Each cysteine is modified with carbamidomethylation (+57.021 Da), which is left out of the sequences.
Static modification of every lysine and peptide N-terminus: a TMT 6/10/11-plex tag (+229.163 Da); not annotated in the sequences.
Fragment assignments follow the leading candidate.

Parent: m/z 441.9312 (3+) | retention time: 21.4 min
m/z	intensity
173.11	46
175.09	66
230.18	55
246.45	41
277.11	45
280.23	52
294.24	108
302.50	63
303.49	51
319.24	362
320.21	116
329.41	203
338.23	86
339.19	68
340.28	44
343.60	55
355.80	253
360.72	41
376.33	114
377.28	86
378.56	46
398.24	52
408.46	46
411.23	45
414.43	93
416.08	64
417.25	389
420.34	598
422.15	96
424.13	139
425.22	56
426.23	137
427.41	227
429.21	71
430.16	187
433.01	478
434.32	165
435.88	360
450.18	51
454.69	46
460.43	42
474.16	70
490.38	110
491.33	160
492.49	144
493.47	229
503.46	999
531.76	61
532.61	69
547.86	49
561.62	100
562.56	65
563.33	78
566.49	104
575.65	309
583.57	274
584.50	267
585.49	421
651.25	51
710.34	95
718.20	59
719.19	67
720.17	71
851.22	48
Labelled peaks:
- 175.09: y1
- 319.24: y3
- 434.32: y4
- 491.33: y5
- 246.45: y5^2+
- 294.24: b1^2+
- 503.46: b5^2+
- 575.65: b7^2+
- 566.49: b7-18^2+
- 417.25: b3^2+ or y4-17
- 435.88: precursor-18^3+
Leading candidate: KVFGDGSR (99%)
PTMs: only the fixed ones; Formula: C53[13C]8H100N14[15N]2O16; Precursor error: +0.4 ppm; Cleavages seen: 5 of 7; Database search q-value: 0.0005; Neutral mass: 1322.772 Da

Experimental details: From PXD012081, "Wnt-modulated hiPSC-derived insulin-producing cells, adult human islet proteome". The sample comes from Homo sapiens. Experimental condition: run type: fraction series; material: hiPSC-derived pancreatic endocrine cells and adult pancreatic islets (mixed in TMT pool); extract: basic pH reversed-phase peptide fraction. Digested with trypsin. MS2 spectra: CID, acquired on Orbitrap Fusion. Expect fragment mass errors of up to 0.5 m/z.